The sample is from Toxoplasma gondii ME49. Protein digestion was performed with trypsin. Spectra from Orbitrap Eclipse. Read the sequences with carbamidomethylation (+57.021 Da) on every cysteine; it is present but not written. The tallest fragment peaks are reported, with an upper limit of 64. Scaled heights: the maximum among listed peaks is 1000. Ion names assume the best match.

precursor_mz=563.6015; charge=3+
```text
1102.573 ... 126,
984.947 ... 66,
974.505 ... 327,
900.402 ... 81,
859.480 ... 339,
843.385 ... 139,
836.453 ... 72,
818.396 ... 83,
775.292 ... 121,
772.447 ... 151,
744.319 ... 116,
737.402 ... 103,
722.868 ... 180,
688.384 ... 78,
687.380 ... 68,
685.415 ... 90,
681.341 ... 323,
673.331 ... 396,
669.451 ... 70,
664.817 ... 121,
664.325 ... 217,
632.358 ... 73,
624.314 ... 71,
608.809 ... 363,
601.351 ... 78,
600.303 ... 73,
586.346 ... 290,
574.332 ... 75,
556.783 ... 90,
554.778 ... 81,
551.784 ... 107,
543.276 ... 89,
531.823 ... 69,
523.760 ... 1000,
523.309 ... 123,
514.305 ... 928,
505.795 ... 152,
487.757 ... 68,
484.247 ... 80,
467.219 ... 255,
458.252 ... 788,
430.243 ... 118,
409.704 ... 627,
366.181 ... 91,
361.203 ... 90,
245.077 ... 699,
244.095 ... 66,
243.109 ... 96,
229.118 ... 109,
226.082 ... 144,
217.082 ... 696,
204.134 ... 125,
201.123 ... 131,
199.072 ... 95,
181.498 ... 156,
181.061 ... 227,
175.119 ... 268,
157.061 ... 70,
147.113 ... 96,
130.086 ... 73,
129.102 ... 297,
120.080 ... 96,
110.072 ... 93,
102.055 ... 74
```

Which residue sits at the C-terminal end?
It is arginine (R).

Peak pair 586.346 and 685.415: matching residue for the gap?
Difference 99.069, in line with valine (V) (residue mass 99.068).

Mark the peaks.
175.119 → y(1)
361.203 → y(2)
458.252 → y(3)
586.346 → y(4)
685.415 → y(5)
772.447 → y(6)
859.480 → y(7)
430.243 → y(7) 2+
974.505 → y(8)
487.757 → y(8) 2+
1102.573 → y(9)
551.784 → y(9) 2+
608.809 → y(10) 2+
673.331 → y(11) 2+
722.868 → y(12) 2+
245.077 → b(2)
543.276 → y(9)-NH3 2+
664.325 → y(11)-H2O 2+
664.817 → y(11)-NH3 2+
217.082 → a(2)
201.123 → int(EV-CO)
226.082 → int(EN-H2O)
229.118 → int(EV)
243.109 → int(NQ)
244.095 → int(EN)
102.055 → immonium E

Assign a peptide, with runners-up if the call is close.
DEVENQDSSVKPWR (0.99)

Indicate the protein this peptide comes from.
Serine aminopeptidase S33 domain-containing protein (TGME49_286580, S8F5C0), residues 457 to 470.

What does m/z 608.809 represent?
Peak at m/z 608.809, assigned y(10) 2+: the last 10 residues (NQDSSVKPWR), charge 2+.

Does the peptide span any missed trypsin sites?
The peptide contains none.